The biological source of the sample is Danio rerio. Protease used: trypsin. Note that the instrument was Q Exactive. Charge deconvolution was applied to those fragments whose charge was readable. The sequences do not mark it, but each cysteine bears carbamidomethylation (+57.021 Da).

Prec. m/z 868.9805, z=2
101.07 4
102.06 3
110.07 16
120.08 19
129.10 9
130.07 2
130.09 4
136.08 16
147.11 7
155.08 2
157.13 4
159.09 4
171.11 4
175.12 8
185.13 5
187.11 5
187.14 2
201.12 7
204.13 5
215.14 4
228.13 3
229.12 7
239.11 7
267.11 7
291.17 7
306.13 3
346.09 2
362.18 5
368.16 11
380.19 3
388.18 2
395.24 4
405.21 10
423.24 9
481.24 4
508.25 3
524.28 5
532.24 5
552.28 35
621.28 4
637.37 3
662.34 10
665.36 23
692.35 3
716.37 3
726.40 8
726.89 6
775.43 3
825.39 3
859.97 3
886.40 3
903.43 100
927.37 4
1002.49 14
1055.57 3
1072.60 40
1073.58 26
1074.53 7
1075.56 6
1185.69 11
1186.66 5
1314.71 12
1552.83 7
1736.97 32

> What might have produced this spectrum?
AITHELPSLLGSINSGK (near certain)

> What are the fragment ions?
102.06 immonium E | 110.07 immonium H | 129.10 y1-H2O+ | 130.09 y1-NH3+ | 147.11 y1+ | 157.13 a2+ | 185.13 b2+ | 187.11 y2-NH3+ | 204.13 y2+ | 291.17 y3+ | 362.18 internal HEL-H2O | 368.16 internal THE | 380.19 internal HEL | 388.18 y4-NH3+ | 395.24 a4+ | 405.21 y4+ | 423.24 b4+ | 481.24 internal ITHE | 524.28 a5+ | 552.28 b5+ | 637.37 a6+ | 662.34 y7+ | 665.36 b6+ | 726.40 y14++ | 775.43 y8+ | 859.97 p-H2O++ | 1055.57 y11-NH3+ | 1072.60 y11+ | 1185.69 y12+ | 1552.83 y15+

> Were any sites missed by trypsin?
Missed sites: 0.